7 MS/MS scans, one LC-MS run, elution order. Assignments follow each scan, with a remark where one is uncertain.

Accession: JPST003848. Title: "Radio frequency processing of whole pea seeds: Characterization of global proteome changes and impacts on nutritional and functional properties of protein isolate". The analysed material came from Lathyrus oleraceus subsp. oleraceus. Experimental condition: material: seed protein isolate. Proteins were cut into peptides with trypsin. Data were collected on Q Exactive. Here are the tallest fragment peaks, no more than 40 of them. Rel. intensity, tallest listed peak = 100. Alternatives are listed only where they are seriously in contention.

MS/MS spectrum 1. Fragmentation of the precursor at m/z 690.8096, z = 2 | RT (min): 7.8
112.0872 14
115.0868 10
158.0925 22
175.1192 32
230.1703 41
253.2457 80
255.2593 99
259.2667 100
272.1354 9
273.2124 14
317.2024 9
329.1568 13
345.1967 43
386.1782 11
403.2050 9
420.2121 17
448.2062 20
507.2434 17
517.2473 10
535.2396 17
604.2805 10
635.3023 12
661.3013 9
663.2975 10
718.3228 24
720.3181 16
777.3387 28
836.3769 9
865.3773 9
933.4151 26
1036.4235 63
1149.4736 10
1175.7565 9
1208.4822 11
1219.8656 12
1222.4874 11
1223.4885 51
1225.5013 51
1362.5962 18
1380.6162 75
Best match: [+229.1629]-DCSQGGSGGGGGGR
ID confidence: good
Annotated peaks:
| m/z | ion |
|---|---|
| 1380.6162 | prec |
| 1036.4235 | y13 |
| 345.1967 | b1 |
| 230.1703 | whole tag |
| 175.1192 | y1 |
| 777.3387 | b6 |
| 933.4151 | y12 |
| 718.3228 | y10 |
| 158.0925 | y1-NH3 |
| 448.2062 | b2 |
| 535.2396 | b3 |
| 420.2121 | a2 |
| 507.2434 | a3 |
| 720.3181 | b5 |
| 112.0872 | immonium R-NH3 |
| 329.1568 | y4-NH3 |
| 635.3023 | a4 |
| 386.1782 | y5-NH3 |
| 604.2805 | y8 |
| 1149.4736 | b12 |
| 663.2975 | b4 |
| 517.2473 | y7 |
| 403.2050 | y5 |
| 661.3013 | y9 |
| 317.2024 | a1 |
| 272.1354 | y3-NH3 |

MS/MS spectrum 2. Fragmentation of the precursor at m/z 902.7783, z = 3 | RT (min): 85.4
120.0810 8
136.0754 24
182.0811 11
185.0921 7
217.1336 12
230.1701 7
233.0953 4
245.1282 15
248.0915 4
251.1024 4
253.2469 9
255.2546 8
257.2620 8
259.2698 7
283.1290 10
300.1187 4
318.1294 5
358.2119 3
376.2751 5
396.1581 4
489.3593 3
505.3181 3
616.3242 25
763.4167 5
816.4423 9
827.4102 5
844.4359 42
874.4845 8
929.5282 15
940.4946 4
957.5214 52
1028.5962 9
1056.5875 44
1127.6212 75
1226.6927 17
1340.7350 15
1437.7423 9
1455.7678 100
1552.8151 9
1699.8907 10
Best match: [TMT6plex]-RDDVELVAVNDPFITTDYMTY
ID confidence: firm
Explained intensity: 88%
Cleavage: one end was not made by the enzyme
Annotated peaks:
| m/z | ion |
|---|---|
| 1455.7678 | b11 |
| 1127.6212 | b8 |
| 957.5214 | b6 |
| 1056.5875 | b7 |
| 844.4359 | b5 |
| 616.3242 | b3 |
| 136.0754 | immonium Y |
| 1226.6927 | b9 |
| 245.1282 | PF internal |
| 929.5282 | a6 |
| 1340.7350 | b10 |
| 217.1336 | PF-CO internal |
| 182.0811 | y1 |
| 283.1290 | y2 |
| 1699.8907 | b13 |
| 1028.5962 | a7 |
| 1552.8151 | b12 |
| 1437.7423 | b11-H2O |
| 816.4423 | a5 |
| 120.0810 | immonium F |
| 230.1701 | whole tag |
| 827.4102 | b5-NH3 |
| 318.1294 | TTD internal |
| 300.1187 | TTD-H2O internal |
| 940.4946 | b6-NH3 |
| 233.0953 | MT internal |
| 396.1581 | y3-H2O |
| 358.2119 | PFI internal |

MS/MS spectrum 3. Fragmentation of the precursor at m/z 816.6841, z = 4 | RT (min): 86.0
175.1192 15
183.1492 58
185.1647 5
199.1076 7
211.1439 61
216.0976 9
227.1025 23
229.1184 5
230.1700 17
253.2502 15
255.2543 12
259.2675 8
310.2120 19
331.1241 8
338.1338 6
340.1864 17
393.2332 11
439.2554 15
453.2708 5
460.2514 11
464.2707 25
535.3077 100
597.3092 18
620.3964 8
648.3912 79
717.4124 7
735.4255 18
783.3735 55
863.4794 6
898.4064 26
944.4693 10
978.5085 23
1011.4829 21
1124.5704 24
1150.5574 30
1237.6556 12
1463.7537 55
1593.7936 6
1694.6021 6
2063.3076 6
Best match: [TMT6plex]-YAAISQDN[Deamidated]GLVPIVEPEILLDGEHGIDR
ID confidence: good
Explained intensity: 91%
Annotated peaks:
| m/z | ion |
|---|---|
| 535.3077 | b3 |
| 648.3912 | b4 |
| 211.1439 | PI internal |
| 183.1492 | PI-CO internal |
| 1463.7537 | y13 |
| 783.3735 | y7 |
| 1150.5574 | b9 |
| 898.4064 | y8 |
| 464.2707 | b2 |
| 1124.5704 | y10 |
| 978.5085 | b7 |
| 227.1025 | EP internal |
| 1011.4829 | y9 |
| 310.2120 | LVP internal |
| 735.4255 | b5 |
| 597.3092 | y5 |
| 230.1700 | whole tag |
| 340.1864 | PEI internal |
| 175.1192 | y1 |
| 439.2554 | PIVE internal |
| 1237.6556 | y11 |
| 460.2514 | y4 |
| 393.2332 | b1 |
| 216.0976 | SQ internal |
| 331.1241 | SQD internal |
| 620.3964 | a4 |
| 199.1076 | EP-CO internal |
| 717.4124 | b5-H2O |
| 863.4794 | b6 |
| 229.1184 | VE internal |
| 453.2708 | PEIL internal |

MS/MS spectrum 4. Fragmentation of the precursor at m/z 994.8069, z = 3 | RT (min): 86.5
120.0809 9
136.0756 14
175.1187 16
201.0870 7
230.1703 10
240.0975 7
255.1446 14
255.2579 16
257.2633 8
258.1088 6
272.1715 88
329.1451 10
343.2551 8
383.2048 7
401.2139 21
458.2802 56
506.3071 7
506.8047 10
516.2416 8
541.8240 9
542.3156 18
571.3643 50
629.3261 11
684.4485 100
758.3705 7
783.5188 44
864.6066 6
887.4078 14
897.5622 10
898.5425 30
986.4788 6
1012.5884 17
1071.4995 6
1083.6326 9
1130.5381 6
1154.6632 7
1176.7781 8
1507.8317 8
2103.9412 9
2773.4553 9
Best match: [+229.1629]-IDILVN[+0.9840]NAAEQYEC[+45.9877]GSVEEIDEPR
ID confidence: tentative
Lower-ranked matches: [+229.1629]-IDILVNN[+0.9840]AAEQYEC[+45.9877]GSVEEIDEPR [speculative]
These differ only in where the modification sits.
Annotated peaks, assuming the first:
| m/z | ion |
|---|---|
| 684.4485 | b4 |
| 272.1715 | y2 |
| 458.2802 | b2 |
| 571.3643 | b3 |
| 783.5188 | b5 |
| 898.5425 | b6 |
| 401.2139 | y3 |
| 1012.5884 | b7 |
| 175.1187 | y1 |
| 887.4078 | y7 |
| 255.1446 | y2-NH3 |
| 136.0756 | immonium Y |
| 629.3261 | y5 |
| 230.1703 | whole tag |
| 329.1451 | VN[+0.9840]N internal |
| 1083.6326 | b8 |
| 516.2416 | y4 |
| 343.2551 | b1 |
| 201.0870 | AE internal |
| 1154.6632 | b9 |
| 758.3705 | y6 |
| 383.2048 | y3-H2O |
| 240.0975 | EQ-H2O internal |
| 258.1088 | EQ internal |
| 986.4788 | y8 |
| 1130.5381 | y10 |

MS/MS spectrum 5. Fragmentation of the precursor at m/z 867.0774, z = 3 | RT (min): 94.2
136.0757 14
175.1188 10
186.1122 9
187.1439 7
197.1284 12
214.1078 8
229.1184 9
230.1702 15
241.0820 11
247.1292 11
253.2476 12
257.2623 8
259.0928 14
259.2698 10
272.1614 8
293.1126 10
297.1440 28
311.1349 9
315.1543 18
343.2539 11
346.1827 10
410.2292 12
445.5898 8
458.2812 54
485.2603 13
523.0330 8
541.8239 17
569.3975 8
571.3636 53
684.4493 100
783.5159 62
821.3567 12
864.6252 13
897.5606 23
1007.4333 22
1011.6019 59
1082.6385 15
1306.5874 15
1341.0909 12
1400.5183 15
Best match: [+229.1629]-IDILVNNAAEQYEC[+45.9877]GSVEEID
ID confidence: good
Annotated peaks:
| m/z | ion |
|---|---|
| 684.4493 | b4 |
| 783.5159 | b5 |
| 1011.6019 | b7 |
| 458.2812 | b2 |
| 571.3636 | b3 |
| 897.5606 | b6 |
| 230.1702 | whole tag |
| 1082.6385 | b8 |
| 136.0757 | immonium Y |
| 259.0928 | EE internal |
| 343.2539 | b1 |
| 241.0820 | EE-H2O internal |
| 247.1292 | y2 |
| 293.1126 | YE internal |
| 229.1184 | y2-H2O |

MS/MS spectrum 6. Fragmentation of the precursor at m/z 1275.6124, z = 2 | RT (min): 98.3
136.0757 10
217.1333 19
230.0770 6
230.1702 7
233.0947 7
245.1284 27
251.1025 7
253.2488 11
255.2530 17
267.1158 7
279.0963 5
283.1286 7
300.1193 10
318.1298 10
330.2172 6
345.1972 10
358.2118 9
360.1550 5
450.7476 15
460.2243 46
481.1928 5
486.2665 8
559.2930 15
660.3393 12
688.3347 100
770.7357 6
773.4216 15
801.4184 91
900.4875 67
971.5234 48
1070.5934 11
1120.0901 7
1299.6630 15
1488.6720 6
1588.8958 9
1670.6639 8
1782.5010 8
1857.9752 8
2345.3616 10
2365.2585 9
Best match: [TMT6plex]-DDVELVAVNDPFITTDYMTY
ID confidence: firm
Explained intensity: 81%
Cleavage: one end was not made by the enzyme
Annotated peaks:
| m/z | ion |
|---|---|
| 688.3347 | b4 |
| 801.4184 | b5 |
| 900.4875 | b6 |
| 971.5234 | b7 |
| 460.2243 | b2 |
| 245.1284 | PF internal |
| 217.1333 | PF-CO internal |
| 559.2930 | b3 |
| 773.4216 | a5 |
| 1299.6630 | b10 |
| 660.3393 | a4 |
| 1070.5934 | b8 |
| 136.0757 | immonium Y |
| 300.1193 | TTD-H2O internal |
| 318.1298 | TTD internal |
| 345.1972 | b1 |
| 358.2118 | PFI internal |
| 283.1286 | y2 |
| 233.0947 | MT internal |
| 230.1702 | whole tag |
| 251.1025 | DY-CO internal |
| 230.0770 | ND internal |
| 360.1550 | DPF internal |
| 279.0963 | DY internal |
| 481.1928 | TTDY internal |

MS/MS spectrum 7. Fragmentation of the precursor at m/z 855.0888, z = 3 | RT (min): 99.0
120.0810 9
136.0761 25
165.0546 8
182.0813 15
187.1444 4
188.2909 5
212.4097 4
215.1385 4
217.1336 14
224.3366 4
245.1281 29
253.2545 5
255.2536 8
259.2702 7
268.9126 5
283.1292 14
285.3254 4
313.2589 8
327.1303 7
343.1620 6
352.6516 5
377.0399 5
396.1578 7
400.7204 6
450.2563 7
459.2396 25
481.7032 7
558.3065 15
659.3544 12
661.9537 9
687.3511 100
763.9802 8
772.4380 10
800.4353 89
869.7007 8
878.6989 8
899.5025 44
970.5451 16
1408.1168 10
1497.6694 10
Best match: [TMT6plex]-NDVELVAINDPFITTDYMTY
ID confidence: good
Explained intensity: 76%
Cleavage: one end was not made by the enzyme
Annotated peaks:
| m/z | ion |
|---|---|
| 687.3511 | b4 |
| 800.4353 | b5 |
| 899.5025 | b6 |
| 245.1281 | PF internal |
| 136.0761 | immonium Y |
| 459.2396 | b2 |
| 970.5451 | b7 |
| 182.0813 | y1 |
| 558.3065 | b3 |
| 217.1336 | PF-CO internal |
| 283.1292 | y2 |
| 659.3544 | a4 |
| 772.4380 | a5 |
| 120.0810 | immonium F |
| 327.1303 | NDP internal |
| 396.1578 | y3-H2O |
| 343.1620 | IND internal |
| 215.1385 | IT internal |
| 187.1444 | IT-CO internal |